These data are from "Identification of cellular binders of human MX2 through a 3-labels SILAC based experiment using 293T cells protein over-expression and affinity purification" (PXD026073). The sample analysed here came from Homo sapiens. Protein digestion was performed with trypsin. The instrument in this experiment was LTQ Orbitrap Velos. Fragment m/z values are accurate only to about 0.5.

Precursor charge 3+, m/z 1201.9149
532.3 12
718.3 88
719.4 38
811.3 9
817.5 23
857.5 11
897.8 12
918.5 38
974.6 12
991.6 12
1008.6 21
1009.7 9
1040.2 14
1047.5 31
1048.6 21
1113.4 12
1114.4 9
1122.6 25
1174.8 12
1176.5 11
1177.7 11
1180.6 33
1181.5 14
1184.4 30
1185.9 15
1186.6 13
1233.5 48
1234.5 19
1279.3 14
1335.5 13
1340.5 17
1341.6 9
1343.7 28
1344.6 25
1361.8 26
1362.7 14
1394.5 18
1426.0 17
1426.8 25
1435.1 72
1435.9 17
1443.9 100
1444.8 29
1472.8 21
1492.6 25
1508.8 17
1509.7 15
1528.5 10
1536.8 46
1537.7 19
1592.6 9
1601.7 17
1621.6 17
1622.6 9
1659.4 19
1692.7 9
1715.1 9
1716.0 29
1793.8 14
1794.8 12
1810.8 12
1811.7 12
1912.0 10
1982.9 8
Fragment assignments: b_25²⁺ = 1443.9; y_6 = 718.3; y_11 = 1233.5; b_27²⁺ = 1536.8; y_8 = 918.5; y_6 isotope = 719.4; y_9 = 1047.5; b_23²⁺ or y_12-H2O = 1343.7; a_12 = 1426.8; b_9 = 1122.6; y_7 = 817.5; b_8 = 1008.6; y_11 isotope = 1234.5; b_24²⁺ = 1394.5; y_13 = 1508.8; b_28²⁺ = 1601.7; y_13 isotope = 1509.7; b_22²⁺ = 1279.3; y_16 = 1793.8; y_16 isotope = 1794.8; y_16²⁺ or b_15-NH3²⁺ = 897.8; y_4 = 532.3; y_10 = 1176.5; b_16 = 1912.0; y_15 = 1692.7; b_8 isotope = 1009.7; b_17 = 1982.9
Candidate peptides: {"MFFLID(+14.02)KVNAFNQDITALM(+15.99)QGEETVGEEDIR": 0.40, "MFFLIDK(+14.02)VNAFNQDITALM(+15.99)QGEETVGEEDIR": 0.40, "something else": 0.20}
Same sequence; the site is what is uncertain.
Measured neutral mass: 3602.723 Da